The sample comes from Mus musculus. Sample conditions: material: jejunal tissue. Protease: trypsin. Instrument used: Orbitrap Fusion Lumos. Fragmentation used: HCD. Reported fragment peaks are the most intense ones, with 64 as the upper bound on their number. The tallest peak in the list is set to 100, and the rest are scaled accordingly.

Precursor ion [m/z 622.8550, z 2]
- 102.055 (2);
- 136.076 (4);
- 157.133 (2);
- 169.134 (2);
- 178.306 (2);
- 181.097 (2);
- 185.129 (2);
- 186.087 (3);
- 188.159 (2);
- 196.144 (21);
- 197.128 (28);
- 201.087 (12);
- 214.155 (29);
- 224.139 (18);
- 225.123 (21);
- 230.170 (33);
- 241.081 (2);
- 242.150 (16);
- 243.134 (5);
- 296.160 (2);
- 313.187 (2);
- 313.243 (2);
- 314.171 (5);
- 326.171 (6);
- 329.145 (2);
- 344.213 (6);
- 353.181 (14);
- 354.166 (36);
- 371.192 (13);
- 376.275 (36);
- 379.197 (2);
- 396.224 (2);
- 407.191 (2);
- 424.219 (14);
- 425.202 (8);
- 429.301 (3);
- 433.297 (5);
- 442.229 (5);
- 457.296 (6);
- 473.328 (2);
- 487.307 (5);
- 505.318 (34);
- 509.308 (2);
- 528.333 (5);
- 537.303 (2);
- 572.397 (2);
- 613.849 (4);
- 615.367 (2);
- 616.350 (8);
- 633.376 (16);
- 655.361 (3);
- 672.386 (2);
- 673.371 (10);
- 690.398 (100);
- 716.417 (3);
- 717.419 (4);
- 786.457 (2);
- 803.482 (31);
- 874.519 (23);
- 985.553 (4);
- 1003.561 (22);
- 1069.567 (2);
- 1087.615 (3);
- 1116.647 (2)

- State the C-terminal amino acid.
  The residue is lysine (K).

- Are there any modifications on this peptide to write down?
  Yes (a TMT 6/10/11-plex tag on K9).

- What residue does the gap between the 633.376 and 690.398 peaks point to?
  The observed gap, 57.022, agrees with the residue mass of glycine (G), 57.021.

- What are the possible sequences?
  QLEALGQEK[+229.1629] (very high)

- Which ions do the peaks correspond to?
  y1 at 376.275; y2 at 505.318; y3 at 633.376; y4 at 690.398; y5 at 803.482; y6 at 874.519; y7 at 1003.561; y8 at 1116.647; b2 at 242.150; b3 at 371.192; b4 at 442.229; y2-18 at 487.307; y3-18 at 615.367; y3-17 at 616.350; y4-18 at 672.386; y4-17 at 673.371; y5-17 at 786.457; y7-18 at 985.553; b2-18 at 224.139; b2-17 at 225.123; b3-18 at 353.181; b3-17 at 354.166; b4-18 at 424.219; b4-17 at 425.202; b5-18 at 537.303; a2 at 214.155; prec-18^2 at 613.849; internal-AL-28 at 157.133; internal-AL at 185.129; internal-GQ at 186.087; internal-EA at 201.087; internal-LE at 243.134; internal-LEA-18 at 296.160; internal-LEA at 314.171; Imm-E at 102.055; whole tag at 230.170